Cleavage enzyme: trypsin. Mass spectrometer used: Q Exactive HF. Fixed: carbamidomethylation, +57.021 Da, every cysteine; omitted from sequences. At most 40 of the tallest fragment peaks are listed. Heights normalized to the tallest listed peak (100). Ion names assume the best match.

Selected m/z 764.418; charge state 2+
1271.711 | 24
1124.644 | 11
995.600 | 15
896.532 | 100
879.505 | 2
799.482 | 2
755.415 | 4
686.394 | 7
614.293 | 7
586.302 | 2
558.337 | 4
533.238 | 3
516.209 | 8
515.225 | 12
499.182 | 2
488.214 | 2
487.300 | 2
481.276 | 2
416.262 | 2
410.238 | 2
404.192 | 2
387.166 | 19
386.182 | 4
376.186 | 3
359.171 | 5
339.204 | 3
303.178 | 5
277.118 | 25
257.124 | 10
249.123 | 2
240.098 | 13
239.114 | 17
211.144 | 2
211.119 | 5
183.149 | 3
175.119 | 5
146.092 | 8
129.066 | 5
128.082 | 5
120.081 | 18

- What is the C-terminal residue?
  Arginine, i.e. R.

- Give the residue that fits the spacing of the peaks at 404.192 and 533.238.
  gap=129.046; residue=glutamate (E); residue mass=129.043

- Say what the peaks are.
  175.12	y1+
303.18	y3+
416.26	y4+
487.30	y5+
558.34	y6+
686.39	y7+
799.48	y8+
896.53	y9+
995.60	y10+
1124.64	y11+
1271.71	y12+
257.12	b2+
404.19	b3+
533.24	b4+
879.51	y9-NH3+
239.11	b2-H2O+
240.10	b2-NH3+
386.18	b3-H2O+
387.17	b3-NH3+
515.23	b4-H2O+
516.21	b4-NH3+
614.29	b5-H2O+
755.42	p-H2O++
129.07	int. GA
183.15	int. PI-CO
211.14	int. PI
249.12	int. FE-CO
277.12	int. FE
339.20	int. PIQ
376.19	int. FEV
410.24	int. PIQA
481.28	int. PIQAA
120.08	immonium F

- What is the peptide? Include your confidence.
  1. QQFEVPIQAAIGAR | 0.99

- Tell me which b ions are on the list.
  b2, b3 and b4.

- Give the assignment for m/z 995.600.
  m/z: 995.600 | Ion: y10+ | Description: the last 10 residues (VPIQAAIGAR), charge 1+

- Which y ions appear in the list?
  y1, y3, y4, y5, y6, y7, y8, y9, y10, y11 and y12.

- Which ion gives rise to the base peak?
  m/z 896.532 is labelled y9+, which refers to the last 9 residues (PIQAAIGAR), charge 1+.